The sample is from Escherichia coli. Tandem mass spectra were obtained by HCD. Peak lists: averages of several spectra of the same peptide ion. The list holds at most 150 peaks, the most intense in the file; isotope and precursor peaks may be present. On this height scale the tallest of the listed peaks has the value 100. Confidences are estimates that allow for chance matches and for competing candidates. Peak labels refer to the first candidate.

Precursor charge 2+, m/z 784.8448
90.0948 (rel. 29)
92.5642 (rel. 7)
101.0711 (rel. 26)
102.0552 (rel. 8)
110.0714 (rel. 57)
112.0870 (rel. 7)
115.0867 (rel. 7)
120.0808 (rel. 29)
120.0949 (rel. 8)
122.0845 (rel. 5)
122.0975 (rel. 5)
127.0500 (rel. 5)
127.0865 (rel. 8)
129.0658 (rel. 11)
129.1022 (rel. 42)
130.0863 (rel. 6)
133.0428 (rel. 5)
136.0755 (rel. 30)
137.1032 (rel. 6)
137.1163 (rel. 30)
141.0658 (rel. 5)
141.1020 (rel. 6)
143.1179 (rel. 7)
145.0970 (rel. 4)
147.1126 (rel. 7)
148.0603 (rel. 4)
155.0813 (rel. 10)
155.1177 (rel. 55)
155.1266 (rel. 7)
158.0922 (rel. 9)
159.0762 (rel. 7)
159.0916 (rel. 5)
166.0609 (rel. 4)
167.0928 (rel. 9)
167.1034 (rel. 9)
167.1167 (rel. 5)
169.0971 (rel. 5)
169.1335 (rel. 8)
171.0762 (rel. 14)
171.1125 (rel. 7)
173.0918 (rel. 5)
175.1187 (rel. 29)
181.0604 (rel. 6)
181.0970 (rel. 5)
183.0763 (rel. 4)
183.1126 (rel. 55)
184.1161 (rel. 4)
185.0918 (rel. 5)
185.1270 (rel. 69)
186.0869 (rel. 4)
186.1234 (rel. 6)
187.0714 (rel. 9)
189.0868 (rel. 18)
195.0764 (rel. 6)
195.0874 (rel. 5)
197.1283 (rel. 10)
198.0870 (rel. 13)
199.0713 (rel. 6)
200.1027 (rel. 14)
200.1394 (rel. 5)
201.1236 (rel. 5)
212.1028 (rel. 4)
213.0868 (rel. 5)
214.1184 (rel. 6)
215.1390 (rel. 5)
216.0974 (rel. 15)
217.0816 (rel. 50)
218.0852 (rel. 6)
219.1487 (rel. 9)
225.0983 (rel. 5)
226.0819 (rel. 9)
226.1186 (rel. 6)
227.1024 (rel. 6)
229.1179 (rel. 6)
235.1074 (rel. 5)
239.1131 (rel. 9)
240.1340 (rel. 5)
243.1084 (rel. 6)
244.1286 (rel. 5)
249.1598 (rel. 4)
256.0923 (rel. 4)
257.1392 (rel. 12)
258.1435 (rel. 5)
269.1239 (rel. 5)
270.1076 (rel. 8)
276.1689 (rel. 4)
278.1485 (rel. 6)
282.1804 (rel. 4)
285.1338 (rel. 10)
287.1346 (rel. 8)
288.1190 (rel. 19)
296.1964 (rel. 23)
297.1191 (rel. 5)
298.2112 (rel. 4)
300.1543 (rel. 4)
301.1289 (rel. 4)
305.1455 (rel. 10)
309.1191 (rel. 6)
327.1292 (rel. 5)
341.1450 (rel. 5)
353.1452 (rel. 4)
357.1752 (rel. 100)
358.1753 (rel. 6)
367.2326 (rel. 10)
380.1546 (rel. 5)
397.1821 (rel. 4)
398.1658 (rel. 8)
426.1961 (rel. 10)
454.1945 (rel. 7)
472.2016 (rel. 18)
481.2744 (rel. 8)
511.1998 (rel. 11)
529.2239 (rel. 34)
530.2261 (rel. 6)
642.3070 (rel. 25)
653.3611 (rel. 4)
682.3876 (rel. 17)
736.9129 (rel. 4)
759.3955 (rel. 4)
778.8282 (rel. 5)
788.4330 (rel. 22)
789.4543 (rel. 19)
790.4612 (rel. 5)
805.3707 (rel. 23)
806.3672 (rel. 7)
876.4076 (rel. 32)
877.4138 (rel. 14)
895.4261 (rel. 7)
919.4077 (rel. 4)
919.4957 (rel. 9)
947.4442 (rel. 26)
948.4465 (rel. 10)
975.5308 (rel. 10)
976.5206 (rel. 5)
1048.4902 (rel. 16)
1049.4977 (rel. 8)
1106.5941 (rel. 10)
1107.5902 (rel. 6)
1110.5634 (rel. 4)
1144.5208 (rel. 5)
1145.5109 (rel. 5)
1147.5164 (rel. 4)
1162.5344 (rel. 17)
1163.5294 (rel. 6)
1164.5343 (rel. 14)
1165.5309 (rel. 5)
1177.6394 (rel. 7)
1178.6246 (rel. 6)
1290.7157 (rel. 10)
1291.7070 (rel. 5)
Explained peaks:
217.0816  b2
136.0755  Imm-Y
175.1187  y1
101.0711  Imm-Q
288.1190  b3
189.0868  a2
158.0922  y1-NH3
398.1658  b4-H2O
270.1076  b3-H2O
112.0870  Imm-R-NH3
199.0713  b2-H2O
218.0852  b2 13C
919.4077  b9-H2O
Peptide candidates: {"TDAQN[Deamidated]TAAYIGN[Deamidated]GDR": 0.35, "TDAQNTAAYIGN[Deamidated]GDR[Deamidated]": 0.10, "TDAQ[Deamidated]NTAAYIGN[Deamidated]GDR": 0.05}
Positional isomers that this scan does not fully resolve.